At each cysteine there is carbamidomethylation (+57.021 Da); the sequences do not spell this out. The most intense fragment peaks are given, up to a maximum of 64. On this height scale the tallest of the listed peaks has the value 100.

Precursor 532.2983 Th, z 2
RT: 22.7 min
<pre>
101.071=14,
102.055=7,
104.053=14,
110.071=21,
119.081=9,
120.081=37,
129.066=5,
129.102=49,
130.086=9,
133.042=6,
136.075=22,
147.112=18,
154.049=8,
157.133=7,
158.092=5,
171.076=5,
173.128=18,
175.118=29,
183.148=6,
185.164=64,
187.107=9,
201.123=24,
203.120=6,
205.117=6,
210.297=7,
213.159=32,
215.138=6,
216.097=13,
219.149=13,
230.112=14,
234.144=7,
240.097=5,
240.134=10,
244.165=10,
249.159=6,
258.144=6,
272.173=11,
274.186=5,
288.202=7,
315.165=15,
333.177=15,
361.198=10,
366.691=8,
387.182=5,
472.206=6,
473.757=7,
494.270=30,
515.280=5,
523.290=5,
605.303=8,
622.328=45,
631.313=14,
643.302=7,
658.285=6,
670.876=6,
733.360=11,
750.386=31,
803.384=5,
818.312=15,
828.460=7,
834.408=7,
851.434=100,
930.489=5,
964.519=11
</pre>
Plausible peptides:
1) VLTQQGYVR, 99%
Modified residues: none | Elemental formula: C47H78N14O14 | Theoretical neutral mass: 1062.5822 Da | Cleavages seen: 7 of 8 | Order taken from the database: G6-Y7
Assignments: 851.434 y7 | 185.164 a2 | 622.328 y5 | 213.159 b2 | 750.386 y6 | 494.270 y4 | 175.118 y1 | 136.075 imm. Y | 230.112 TQ internal | 101.071 imm. Q | 964.519 y8 | 733.360 y6-NH3 | 605.303 y5-NH3 | 473.757 y8-H2O^2 | 834.408 y7-NH3 | 215.138 LT internal | 274.186 y2 | 158.092 y1-NH3 | 523.290 precursor-H2O^2

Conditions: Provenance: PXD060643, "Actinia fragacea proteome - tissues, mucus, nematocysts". The analysed material came from Actinia fragacea. Sample details: material: nematocysts; extract: SDT buffer protein extract, trypsin digest. Enzyme used for proteolysis: trypsin. The peptides were measured on Q Exactive HF.